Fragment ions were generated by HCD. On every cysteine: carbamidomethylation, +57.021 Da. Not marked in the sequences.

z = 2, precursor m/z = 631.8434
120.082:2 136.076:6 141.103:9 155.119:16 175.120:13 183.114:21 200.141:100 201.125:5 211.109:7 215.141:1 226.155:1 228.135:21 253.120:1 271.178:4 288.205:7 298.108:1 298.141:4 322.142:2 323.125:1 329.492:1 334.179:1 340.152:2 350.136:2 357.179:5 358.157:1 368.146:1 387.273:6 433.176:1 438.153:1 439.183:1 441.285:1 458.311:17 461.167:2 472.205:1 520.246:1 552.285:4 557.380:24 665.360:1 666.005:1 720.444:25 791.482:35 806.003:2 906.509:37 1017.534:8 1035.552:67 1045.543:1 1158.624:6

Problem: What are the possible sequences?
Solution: NIEDAYVAVIR - 99%

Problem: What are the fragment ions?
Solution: 175.120 (y(1)); 288.205 (y(2)); 387.273 (y(3)); 458.311 (y(4)); 557.380 (y(5)); 720.444 (y(6)); 791.482 (y(7)); 906.509 (y(8)); 1035.552 (y(9)); 228.135 (b(2)); 357.179 (b(3)); 472.205 (b(4)); 271.178 (y(2)-NH3); 441.285 (y(4)-NH3); 1017.534 (y(9)-H2O); 211.109 (b(2)-NH3); 340.152 (b(3)-NH3); 200.141 (a(2)); 334.179 (int(AYV)); 350.136 (int(DAY)); 136.076 (imm(Y))